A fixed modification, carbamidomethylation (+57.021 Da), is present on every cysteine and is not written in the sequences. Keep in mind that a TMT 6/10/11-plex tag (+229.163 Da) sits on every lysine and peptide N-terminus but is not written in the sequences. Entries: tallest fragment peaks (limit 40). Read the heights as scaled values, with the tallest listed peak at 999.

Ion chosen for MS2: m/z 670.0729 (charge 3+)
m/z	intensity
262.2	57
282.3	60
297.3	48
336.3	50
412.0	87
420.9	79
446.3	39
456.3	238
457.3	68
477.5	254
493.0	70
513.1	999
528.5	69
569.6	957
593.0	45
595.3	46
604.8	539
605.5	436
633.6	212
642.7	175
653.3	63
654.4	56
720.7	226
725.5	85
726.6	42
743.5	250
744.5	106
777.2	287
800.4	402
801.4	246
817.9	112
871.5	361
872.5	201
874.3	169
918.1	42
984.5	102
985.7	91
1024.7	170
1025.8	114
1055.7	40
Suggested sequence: SIVLTPLAIAEPQALSR
Assignment confidence: 99%
Mods: only the fixed ones
Molecular formula: C88[13C]4H159N22[15N]O26
Monoisotopic mass: 2007.1931 Da
Bonds covered: 9 of 16
Measured neutral mass: 2007.197 Da
Order not shown by the fragments: S1-T5, P6-L7, P12-Q13, S16-R17
What each peak is:
262.2  y(2)
446.3  y(4)
336.3  y(6)²⁺
800.4  y(7)
871.5  y(8)
984.5  y(9)
493.0  y(9)²⁺
1055.7  y(10)
528.5  y(10)²⁺
633.6  y(12)²⁺
743.5  b(5)
477.5  b(7)²⁺
1024.7  b(8)
513.1  b(8)²⁺
569.6  b(9)²⁺
604.8  b(10)²⁺
817.9  b(14)²⁺
874.3  b(15)²⁺
653.3  y(6)-H2O
725.5  b(5)-H2O
726.6  b(5)-H2O isotope
744.5  b(5) isotope
801.4  y(7) isotope
872.5  y(8) isotope
1025.8  b(8) isotope

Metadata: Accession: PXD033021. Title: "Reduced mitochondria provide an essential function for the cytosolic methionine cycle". Source species: Paratrimastix pyriformis. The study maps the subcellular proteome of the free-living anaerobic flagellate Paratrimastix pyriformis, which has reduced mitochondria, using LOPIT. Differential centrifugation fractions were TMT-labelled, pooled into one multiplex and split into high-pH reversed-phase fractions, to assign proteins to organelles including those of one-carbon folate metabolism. Sample details: material: cells; tmt channels: differential centrifugation subcellular fractions (LOPIT). The peptides result from digestion with trypsin. Instrument and fragmentation method: Orbitrap Fusion, CID. Low-resolution MS/MS; allow 0.5 m/z on fragment masses.